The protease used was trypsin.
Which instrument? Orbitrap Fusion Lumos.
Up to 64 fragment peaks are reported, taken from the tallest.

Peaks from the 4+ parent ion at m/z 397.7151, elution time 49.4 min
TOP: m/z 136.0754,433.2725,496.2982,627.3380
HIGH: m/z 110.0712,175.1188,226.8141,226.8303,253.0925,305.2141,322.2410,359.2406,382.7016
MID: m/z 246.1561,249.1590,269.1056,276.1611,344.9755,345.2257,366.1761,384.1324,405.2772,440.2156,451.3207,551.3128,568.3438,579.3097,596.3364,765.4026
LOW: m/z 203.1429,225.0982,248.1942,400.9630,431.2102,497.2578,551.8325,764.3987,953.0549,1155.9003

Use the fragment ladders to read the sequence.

In neutral form, the 4+ precursor at m/z 397.7151 has a mass of 1586.831 Da.

y ions, from the C-terminus, starting at water plus a proton (19.018):
y1 175.1188: +156.1010 = R
y2 246.1561: +71.0373 = A
y3 359.2406: +113.0845 = L/I
y4 496.2982: +137.0576 = H
y5 627.3380: +131.0398 = M
y6 764.3987: +137.0607 = H
How far from the last y ion to MH+? 823.44 = residues left unassigned

For the b series, read from the N-terminus and start from a proton (1.007):
b1 433.2725: +432.2652 = Q with the terminal +304.21
b2 596.3364: +163.0639 = Y

Across the two ladders, b 596.3364 to the complement of y 764.3987: 228.11 = a gap that could be D + L/I, or E + V, or M + P

That gives (tmtpro)-QY<228.11>HMHLAR; these steps do not settle the rest. Each L may be isoleucine.

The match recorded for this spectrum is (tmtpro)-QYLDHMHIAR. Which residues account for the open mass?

228.11 = LD (calculated 228.111)
Total: 1586.831 Da calculated, 1586.831 Da from the precursor.

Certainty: 99%
What each peak is: 110.0712 (imm(H)); 136.0754 (imm(Y)); 175.1188 (y_1); 225.0982 (internal DH-CO); 246.1561 (y_2); 253.0925 (internal DH); 269.1056 (internal HM); 305.2141 (intact tag); 359.2406 (y_3); 366.1761 (internal LDH); 382.7016 (y_6^2); 384.1324 (internal DHM); 405.2772 (a_1); 431.2102 (y_7-H2O^2); 433.2725 (b_1); 440.2156 (y_7^2); 496.2982 (y_4); 568.3438 (a_2); 579.3097 (b_2-NH3); 596.3364 (b_2); 627.3380 (y_5); 764.3987 (y_6)